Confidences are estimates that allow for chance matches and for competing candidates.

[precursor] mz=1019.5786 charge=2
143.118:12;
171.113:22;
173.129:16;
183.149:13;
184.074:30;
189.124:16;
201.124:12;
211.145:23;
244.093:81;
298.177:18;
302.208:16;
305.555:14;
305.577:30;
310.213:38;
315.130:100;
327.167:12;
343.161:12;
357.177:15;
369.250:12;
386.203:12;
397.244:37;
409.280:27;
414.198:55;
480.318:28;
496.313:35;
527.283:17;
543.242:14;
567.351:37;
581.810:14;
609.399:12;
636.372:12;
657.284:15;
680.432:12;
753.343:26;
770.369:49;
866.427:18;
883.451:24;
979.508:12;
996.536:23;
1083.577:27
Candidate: DQAVENILLSPLVVASSLGL
Confidence: confident, 99%
Molecular formula: C91H156N22O30
Calculated monoisotopic mass: 2037.1358 Da
Mass error: +3.4 ppm
Bond coverage: 11 of 19
Source protein: Serpin H1 (Serpinh1, P19324)
Species: Mus musculus
Peptide ends: one end was not made by the enzyme
Annotation: [(171.113, "y2-H2O"), (173.129, "int. LS-CO"), (183.149, "int. PL-CO"), (189.124, "y2"), (201.124, "int. LS"), (211.145, "int. PL"), (244.093, "b2"), (298.177, "int. LSP"), (302.208, "y3"), (310.213, "int. PLV"), (315.130, "b3"), (343.161, "int. VEN"), (357.177, "int. ENI"), (386.203, "a4"), (397.244, "int. SPLV"), (409.280, "int. PLVV"), (414.198, "b4"), (480.318, "int. PLVVA"), (543.242, "b5"), (567.351, "int. PLVVAS"), (657.284, "b6"), (753.343, "b7-NH3"), (770.369, "b7"), (866.427, "b8-NH3"), (883.451, "b8"), (979.508, "b9-NH3"), (996.536, "b9"), (1083.577, "b10")]

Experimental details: Sample source (organism): Mus musculus. Conditions of this sample: treatment: pulsed SILAC heavy lysine diet. Cleaved with trypsin. The spectra were recorded with HCD fragmentation.